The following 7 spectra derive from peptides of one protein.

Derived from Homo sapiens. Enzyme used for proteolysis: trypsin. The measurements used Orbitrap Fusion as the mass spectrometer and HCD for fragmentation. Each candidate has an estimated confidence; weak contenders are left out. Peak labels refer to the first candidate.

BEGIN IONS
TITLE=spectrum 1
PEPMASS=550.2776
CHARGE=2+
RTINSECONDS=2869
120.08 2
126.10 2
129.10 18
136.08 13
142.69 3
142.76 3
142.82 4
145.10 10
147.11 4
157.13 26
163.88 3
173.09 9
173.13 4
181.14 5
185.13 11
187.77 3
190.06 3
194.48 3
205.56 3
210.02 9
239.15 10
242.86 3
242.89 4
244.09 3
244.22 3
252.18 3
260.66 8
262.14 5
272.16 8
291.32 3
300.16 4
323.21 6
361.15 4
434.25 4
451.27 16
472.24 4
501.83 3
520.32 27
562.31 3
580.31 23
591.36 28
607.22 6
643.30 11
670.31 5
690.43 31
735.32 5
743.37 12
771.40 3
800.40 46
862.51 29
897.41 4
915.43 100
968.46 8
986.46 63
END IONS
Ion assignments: y1 +R[Label:13C(6)] = 181.14; y2 +A = 252.18; y3 +A = 323.21; y4 +Q = 451.27; y5 +E = 580.31; y7 +GY = 800.40; y8 +D = 915.43; y9 +A = 986.46; b2 +IA = 185.13; b3 +D = 300.16; y4-NH3 = 434.25; y5-H2O = 562.31; y8-H2O = 897.41; y9-H2O = 968.46; a2 = 157.13; a3 = 272.16; internal ADG = 244.09; imm Y = 136.08
Best match: IADGYEQAAR[Label:13C(6)] 0.99

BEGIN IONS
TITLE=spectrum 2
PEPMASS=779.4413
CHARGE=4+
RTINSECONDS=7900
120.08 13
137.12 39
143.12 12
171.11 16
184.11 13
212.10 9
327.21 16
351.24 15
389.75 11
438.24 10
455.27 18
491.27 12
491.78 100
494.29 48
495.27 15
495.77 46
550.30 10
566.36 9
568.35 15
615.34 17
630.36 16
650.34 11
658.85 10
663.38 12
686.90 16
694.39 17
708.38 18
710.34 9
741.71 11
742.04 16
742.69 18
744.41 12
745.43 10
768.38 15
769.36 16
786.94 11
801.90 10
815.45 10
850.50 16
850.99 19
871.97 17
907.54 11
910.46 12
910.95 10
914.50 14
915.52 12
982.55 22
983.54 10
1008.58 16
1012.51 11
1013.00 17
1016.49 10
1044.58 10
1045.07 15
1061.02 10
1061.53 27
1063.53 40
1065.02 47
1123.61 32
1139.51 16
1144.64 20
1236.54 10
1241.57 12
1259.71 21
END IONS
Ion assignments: y3 +TAK[Label:13C(6)15N(2)] = 327.21; y4 +Q = 455.27; y5 +I = 568.35; y7^2 +PL = 389.75; y8 +E = 907.54; y9 +T = 1008.58; y10 +D = 1123.61; y11 +K[Label:13C(6)15N(2)] = 1259.71; y11^2 = 630.36; y12^2 +I = 686.90; y13^2 +D = 744.41; y15^2 +LV = 850.50; y19^2 = 1044.58; b2 +VA = 171.11; b5 +IEH = 550.30; b6 +L = 663.38; b11^2 = 615.34; b12^2 +S = 658.85; b13^2 +V = 708.38; b16^2 +LVD = 871.97; y1-H2O = 137.12; y4-NH3 = 438.24; b12-NH3^2 = 650.34; b19-H2O^2 = 1045.07; a2 = 143.12; y15^2 13C = 850.99
Best match: VAIEHLDK[Label:13C(6)15N(2)]ISDSVLVDIK[Label:13C(6)15N(2)]DTEPLIQTAK[Label:13C(6)15N(2)] 0.99

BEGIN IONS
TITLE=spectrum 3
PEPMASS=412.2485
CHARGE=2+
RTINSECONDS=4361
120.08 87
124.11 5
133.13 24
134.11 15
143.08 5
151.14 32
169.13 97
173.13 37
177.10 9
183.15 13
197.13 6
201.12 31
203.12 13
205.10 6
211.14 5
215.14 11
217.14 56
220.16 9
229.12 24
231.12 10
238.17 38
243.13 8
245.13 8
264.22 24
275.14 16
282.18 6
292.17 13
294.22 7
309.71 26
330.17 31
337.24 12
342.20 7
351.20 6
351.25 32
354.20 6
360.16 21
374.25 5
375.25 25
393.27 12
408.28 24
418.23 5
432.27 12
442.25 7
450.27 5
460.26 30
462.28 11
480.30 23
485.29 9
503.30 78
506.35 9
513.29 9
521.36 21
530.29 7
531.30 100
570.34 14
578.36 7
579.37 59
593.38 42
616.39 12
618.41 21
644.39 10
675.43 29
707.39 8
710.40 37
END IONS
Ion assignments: y1 +K[Label:2H(4)] = 151.14; y2 +S = 238.17; y3 +L = 351.25; y4 +E = 480.30; y5 +V = 579.37; y6 +M = 710.40; b2 +LM = 245.13; y1-H2O = 133.13; y1-NH3 = 134.11; y2-H2O = 220.16; y4-H2O = 462.28; a2 = 217.14; internal ELS = 330.17; internal VEL = 342.20; internal MVE = 360.16
Best match: LMVELSK[Label:2H(4)] 0.99

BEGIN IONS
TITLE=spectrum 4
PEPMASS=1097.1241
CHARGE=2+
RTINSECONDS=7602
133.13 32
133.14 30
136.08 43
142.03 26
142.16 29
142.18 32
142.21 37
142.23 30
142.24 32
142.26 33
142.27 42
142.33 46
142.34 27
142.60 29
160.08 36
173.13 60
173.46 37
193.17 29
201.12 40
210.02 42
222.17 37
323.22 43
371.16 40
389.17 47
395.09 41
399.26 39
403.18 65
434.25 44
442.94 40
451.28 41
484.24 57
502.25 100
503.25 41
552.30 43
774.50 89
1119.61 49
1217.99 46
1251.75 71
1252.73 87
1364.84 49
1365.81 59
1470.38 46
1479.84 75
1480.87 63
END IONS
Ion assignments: y2 +AK[Label:2H(4)] = 222.17; y3 +T = 323.22; y4 +Q = 451.28; y7 +PLI = 774.50; y10 +DTE = 1119.61; y11 +K[Label:2H(4)] = 1251.75; y12 +I = 1364.84; y13 +D = 1479.84; b2 +IS = 201.12; b4 +DS = 403.18; b5 +V = 502.25; y1-H2O = 133.13; y4-NH3 = 434.25; b5-H2O = 484.24; a2 = 173.13; internal SDSV = 389.17; internal SVLV = 399.26
Best match: ISDSVLVDIK[Label:2H(4)]DTEPLIQTAK[Label:2H(4)] 0.99

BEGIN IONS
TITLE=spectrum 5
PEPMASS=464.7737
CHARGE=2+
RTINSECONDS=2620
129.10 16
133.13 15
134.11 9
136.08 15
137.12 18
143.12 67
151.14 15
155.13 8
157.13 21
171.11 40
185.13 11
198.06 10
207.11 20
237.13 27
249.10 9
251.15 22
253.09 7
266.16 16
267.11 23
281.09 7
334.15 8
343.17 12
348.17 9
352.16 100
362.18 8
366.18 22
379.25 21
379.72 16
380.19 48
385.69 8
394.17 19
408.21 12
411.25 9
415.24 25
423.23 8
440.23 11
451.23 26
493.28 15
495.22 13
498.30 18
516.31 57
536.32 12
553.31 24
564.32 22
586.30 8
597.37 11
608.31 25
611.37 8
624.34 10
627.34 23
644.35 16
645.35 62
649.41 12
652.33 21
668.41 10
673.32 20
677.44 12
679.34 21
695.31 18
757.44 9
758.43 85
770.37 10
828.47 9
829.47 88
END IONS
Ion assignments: y1 +K[Label:2H(4)] = 151.14; y2 +D = 266.16; y3 +L = 379.25; y4 +H = 516.31; y5 +E = 645.35; y6 +I = 758.43; y6^2 = 379.72; y7 +A = 829.47; y7^2 = 415.24; b2 +VA = 171.11; y1-H2O = 133.13; y1-NH3 = 134.11; y4-H2O = 498.30; y5-H2O = 627.34; a2 = 143.12; internal IEH-H2O = 362.18; internal HLD = 366.18; internal IEH = 380.19; internal AIEH = 451.23; internal IEHL = 493.28; internal EHLD = 495.22
Best match: VAIEHLDK[Label:2H(4)] 0.99

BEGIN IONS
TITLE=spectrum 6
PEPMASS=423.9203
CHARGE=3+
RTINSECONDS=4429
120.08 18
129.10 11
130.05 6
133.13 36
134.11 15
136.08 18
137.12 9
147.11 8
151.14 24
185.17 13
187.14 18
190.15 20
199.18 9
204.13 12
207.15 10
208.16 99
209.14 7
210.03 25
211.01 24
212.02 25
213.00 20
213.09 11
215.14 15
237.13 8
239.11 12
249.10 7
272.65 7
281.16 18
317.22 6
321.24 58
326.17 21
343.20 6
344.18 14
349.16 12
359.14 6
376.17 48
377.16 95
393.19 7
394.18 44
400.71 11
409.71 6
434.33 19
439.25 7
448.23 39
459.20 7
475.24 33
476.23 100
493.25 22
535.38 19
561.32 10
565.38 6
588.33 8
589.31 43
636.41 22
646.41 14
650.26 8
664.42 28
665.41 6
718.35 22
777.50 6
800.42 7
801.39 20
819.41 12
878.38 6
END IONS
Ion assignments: y1 +K[Label:2H(4)] = 151.14; y2 +G = 208.16; y3 +I = 321.24; y4 +L = 434.33; y5 +T = 535.38; y6 +E = 664.42; y7 +I = 777.50; b3 +QQH = 394.18; b4 +V = 493.25; y1-H2O = 133.13; y1-NH3 = 134.11; y2-H2O = 190.15; y6-H2O = 646.41; b2-H2O = 239.11; b3-H2O = 376.17; b3-NH3 = 377.16; b4-H2O = 475.24; b4-NH3 = 476.23; b5-H2O = 588.33; b5-NH3 = 589.31; b6-NH3 = 718.35; b7-NH3 = 819.41; b7-H2O^2 = 409.71; internal TL-CO = 187.14; internal HV-CO = 209.14; internal TL = 215.14; internal HV = 237.13; internal IET-H2O = 326.17; internal IET = 344.18
Best match: QQHVIETLIGK[Label:2H(4)] 0.99

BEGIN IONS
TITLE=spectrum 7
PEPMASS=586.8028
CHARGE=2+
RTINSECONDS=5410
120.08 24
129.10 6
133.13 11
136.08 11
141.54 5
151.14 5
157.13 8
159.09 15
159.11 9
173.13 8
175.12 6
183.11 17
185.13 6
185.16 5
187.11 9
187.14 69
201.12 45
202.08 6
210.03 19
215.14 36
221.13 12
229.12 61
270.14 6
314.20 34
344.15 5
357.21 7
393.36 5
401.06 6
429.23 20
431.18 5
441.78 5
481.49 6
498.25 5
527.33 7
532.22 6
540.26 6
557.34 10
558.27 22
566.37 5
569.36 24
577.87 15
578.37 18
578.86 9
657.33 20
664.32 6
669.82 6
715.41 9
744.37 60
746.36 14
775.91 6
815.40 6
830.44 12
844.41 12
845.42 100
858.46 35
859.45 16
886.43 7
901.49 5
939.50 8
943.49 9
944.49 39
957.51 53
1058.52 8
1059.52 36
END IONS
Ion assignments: y1 +K[Label:2H(4)] = 151.14; y2 +Y = 314.20; y4 +ED = 558.27; y5 +V = 657.33; y7 +TS = 845.42; y8 +V = 944.49; y9 +D = 1059.52; b2 +LD = 229.12; b4 +VT = 429.23; b7 +SVE = 744.37; y1-H2O = 133.13; y4-H2O = 540.26; b5-H2O = 498.25; a2 = 201.12; internal SV-CO = 159.11; internal SV = 187.11; internal SVED = 431.18; imm Y = 136.08
Best match: LDVTSVEDYK[Label:2H(4)] 0.99

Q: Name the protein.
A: T-complex protein 1 subunit epsilon (CCT5, P48643).

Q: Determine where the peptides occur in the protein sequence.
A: LMVELSK (90-96), IADGYEQAAR (133-142), VAIEHLDK (143-150), VAIEHLDKISDSVLVDIKDTEPLIQTAK (143-170), ISDSVLVDIKDTEPLIQTAK (151-170), LDVTSVEDYK (266-275), QQHVIETLIGK (503-513).

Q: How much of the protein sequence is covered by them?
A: 66 of 541 residues (12%).